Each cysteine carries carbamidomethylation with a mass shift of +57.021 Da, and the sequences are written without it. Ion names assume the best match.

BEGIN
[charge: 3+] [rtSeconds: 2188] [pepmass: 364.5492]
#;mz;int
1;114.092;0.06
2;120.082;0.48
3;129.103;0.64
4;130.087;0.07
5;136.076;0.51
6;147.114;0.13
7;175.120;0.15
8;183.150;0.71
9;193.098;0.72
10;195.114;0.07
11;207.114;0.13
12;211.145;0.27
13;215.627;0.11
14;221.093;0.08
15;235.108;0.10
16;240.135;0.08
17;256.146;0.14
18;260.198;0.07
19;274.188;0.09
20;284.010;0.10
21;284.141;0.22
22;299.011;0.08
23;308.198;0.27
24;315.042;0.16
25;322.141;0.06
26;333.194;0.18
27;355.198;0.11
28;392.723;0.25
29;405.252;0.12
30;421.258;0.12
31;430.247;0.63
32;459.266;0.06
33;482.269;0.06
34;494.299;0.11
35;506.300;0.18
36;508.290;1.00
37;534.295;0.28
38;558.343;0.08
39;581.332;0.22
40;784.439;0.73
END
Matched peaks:
y1	147.114
y2	333.194
y3	430.247
y3^2	215.627
y4	558.343
y6	784.439
y6^2	392.723
b2	195.114
b3	308.198
b4	405.252
b5	534.295
y1-H2O	129.103
y1-NH3	130.087
y3-NH3^2	207.114
a5	506.300
internal-PEK	355.198
Sequence: PPIPEKPWK
Conf.: 99%
Mods: none | Precursor error: +7.5 ppm | Bond coverage: 7 of 8 | Measured neutral mass: 1090.626 Da

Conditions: Sampled organism(s): Homo sapiens. Note that fragmentation was by HCD.